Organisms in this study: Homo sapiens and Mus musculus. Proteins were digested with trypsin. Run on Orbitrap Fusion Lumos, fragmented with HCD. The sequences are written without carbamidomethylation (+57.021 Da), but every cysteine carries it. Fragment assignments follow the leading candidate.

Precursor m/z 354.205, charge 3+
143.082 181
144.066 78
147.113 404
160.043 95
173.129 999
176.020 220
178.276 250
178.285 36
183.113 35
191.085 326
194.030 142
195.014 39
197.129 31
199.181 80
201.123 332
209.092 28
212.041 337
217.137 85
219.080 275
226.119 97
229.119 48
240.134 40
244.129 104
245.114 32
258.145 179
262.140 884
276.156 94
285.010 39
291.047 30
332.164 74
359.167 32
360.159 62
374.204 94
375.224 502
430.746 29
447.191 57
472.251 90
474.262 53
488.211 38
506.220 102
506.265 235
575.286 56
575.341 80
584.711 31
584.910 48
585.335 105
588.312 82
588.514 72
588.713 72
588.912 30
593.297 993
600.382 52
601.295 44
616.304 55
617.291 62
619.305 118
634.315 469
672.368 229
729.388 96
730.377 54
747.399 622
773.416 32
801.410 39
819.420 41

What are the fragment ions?
y1	147.113
y2	276.156
y5	634.315
y6	747.399
y6^2	374.204
y7^2	430.746
y8^2	474.262
b2	201.123
y2-H2O	258.145
y5-H2O	616.304
y5-NH3	617.291
y6-H2O	729.388
y6-NH3	730.377
b2-H2O	183.113
a2	173.129
internal SRD	359.167
internal ISRD	472.251
internal SRDE	488.211

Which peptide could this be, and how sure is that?
ISLISRDEK
Confidence: 0.99

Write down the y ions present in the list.
y1, y2, y5, y6, y7 and y8.

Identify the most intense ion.
The ion a2 gives the peak at m/z 173.129; it corresponds to the first 2 residues (IS), charge 1+, minus CO.